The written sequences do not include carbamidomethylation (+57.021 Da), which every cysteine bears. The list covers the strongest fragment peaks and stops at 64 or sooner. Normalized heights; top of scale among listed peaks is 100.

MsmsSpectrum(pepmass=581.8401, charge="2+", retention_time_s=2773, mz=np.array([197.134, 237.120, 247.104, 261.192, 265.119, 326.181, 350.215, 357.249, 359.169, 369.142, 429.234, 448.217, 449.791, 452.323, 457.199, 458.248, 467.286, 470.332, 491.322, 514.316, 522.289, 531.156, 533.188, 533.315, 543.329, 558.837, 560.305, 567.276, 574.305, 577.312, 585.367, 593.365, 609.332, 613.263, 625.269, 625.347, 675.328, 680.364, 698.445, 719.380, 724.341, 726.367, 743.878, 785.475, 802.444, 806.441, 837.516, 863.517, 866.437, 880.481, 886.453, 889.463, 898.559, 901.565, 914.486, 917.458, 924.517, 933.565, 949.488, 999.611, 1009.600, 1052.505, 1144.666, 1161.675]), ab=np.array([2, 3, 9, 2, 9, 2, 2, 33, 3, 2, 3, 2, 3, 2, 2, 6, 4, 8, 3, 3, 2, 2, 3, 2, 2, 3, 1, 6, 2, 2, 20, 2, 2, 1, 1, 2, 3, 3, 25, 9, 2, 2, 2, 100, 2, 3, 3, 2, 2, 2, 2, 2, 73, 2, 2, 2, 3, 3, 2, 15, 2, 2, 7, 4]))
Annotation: [(237.120, "a2"), (247.104, "b2-H2O"), (265.119, "b2"), (357.249, "y3"), (429.234, "internal-ISID"), (449.791, "y8^2+"), (452.323, "y4-H2O"), (470.332, "y4"), (560.305, "b5-H2O"), (585.367, "y5"), (675.328, "b6-H2O"), (698.445, "y6"), (785.475, "y7"), (806.441, "b7"), (898.559, "y8"), (999.611, "y9")]
Rank 1: YTISIDIPLK - very strong, 99%
Modifications: none
Calculated mass: 1161.6645 Da
Backbone bonds with an ion: 7 of 9
Stretches of unproven order: P8-K10

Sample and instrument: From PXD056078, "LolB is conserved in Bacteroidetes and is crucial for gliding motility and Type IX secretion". Material from Flavobacterium johnsoniae was analysed. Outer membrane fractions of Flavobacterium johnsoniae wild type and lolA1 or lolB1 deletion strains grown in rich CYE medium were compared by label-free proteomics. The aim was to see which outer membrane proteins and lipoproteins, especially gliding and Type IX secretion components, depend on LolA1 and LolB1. Proteolytic enzyme: trypsin. What were the spectra measured on? timsTOF Pro.